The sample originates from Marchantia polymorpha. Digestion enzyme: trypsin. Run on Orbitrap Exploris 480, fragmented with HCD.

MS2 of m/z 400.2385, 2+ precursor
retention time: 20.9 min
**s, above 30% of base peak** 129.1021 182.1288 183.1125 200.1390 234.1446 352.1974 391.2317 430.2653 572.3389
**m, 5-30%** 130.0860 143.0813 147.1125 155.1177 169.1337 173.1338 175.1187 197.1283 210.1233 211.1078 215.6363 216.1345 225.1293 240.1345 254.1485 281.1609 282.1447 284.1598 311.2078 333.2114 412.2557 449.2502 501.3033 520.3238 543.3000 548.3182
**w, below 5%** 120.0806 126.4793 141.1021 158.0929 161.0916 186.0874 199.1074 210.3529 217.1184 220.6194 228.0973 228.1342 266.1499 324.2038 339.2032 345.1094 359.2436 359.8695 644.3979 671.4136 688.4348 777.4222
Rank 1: QVAAPVSK
P(correct): 90%
Alternative assignments: none
PTMs: none
Monoisotopic mass: 798.4600 Da
Precursor error: +3.1 ppm
Share of listed intensity explained: 74%
Protein match: glycerate dehydrogenase (AXG93_3384s1960, A0A176WGK2)
Residues: 455-462
Peptide ends: one end was not made by the enzyme
Order taken from the database: none
Peaks accounted for:
y1 147.1125
y2 234.1446
y3 333.2114
y4 430.2653
y4^2 215.6363
y5 501.3033
y6 572.3389
y7 671.4136
b2 228.1342
y1-H2O 129.1021
y1-NH3 130.0860
y2-H2O 216.1345
y2-NH3 217.1184
y4-H2O 412.2557
b2-H2O 210.1233
b2-NH3 211.1078
b3-H2O 281.1609
b3-NH3 282.1447
b4-H2O 352.1974
b5-H2O 449.2502
b6-H2O 548.3182
a2 200.1390
parent-H2O^2 391.2317
AA internal 143.0813
PV-CO internal 169.1337
PV internal 197.1283
AAP internal 240.1345
PVS-H2O internal 266.1499
PVS internal 284.1598
VAAP internal 339.2032